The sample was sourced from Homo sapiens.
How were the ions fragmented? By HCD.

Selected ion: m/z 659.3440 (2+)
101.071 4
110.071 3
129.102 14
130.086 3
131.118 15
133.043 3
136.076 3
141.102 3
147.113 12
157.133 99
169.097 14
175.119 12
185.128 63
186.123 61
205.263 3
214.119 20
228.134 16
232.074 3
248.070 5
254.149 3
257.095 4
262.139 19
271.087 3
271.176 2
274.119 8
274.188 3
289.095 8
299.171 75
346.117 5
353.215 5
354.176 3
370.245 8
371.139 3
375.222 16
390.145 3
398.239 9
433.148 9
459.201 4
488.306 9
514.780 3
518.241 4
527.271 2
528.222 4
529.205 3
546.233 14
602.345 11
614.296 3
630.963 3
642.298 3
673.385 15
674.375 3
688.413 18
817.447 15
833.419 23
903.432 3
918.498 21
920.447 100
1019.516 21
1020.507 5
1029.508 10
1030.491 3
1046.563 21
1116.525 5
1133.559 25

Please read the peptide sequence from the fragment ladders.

The precursor appears at m/z 659.3440 with charge 2+; its neutral mass is 1316.673 Da.

Take water plus a proton (19.018) as the start and read the y series from the C-terminus:
y1 147.113: +128.095 = K
y2 262.139: +115.026 = D
y3 375.222: +113.083 = L/I
y4 488.306: +113.084 = L/I
y5 602.345: +114.039 = N
y6 673.385: +71.040 = A
y7 833.419: +160.034 = C(+57.02)
y8 920.447: +87.028 = S
y9 1019.516: +99.069 = V
y10 1133.559: +114.043 = N
Last y ion to MH+: 184.12 = a gap that could be A + L/I

Reading the b ions from the N-terminus, with a proton (1.007) as the start:
b2 185.128: +184.121 = a gap that could be A + L/I
b3 299.171: +114.043 = N
b4 398.239: +99.068 = V

Together the steps give [184.121 Da]NVSC[+57.0215]ANLLDK, with each open stretch written as its mass. L is written for L/I.

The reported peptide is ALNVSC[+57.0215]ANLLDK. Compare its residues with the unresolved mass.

184.121: AL, 184.121 by calculation
Whole peptide: calculated 1316.676 Da, measured 1316.673.

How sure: 99%
Identified fragments: 147.113: y1+, 262.139: y2+, 375.222: y3+, 488.306: y4+, 602.345: y5+, 673.385: y6+, 833.419: y7+, 920.447: y8+, 1019.516: y9+, 1133.559: y10+, 185.128: b2+, 299.171: b3+, 398.239: b4+, 129.102: y1-H2O+, 130.086: y1-NH3+, 1116.525: y10-NH3+, 157.133: a2+, 271.176: a3+, 370.245: a4+, 186.123: int NV-CO, 214.119: int NV, 228.134: int LN, 232.074: int C[+57.0215]A, 248.070: int SC[+57.0215], 346.117: int C[+57.0215]AN, 433.148: int SC[+57.0215]AN, 459.201: int C[+57.0215]ANL, 133.043: imm. C(cam)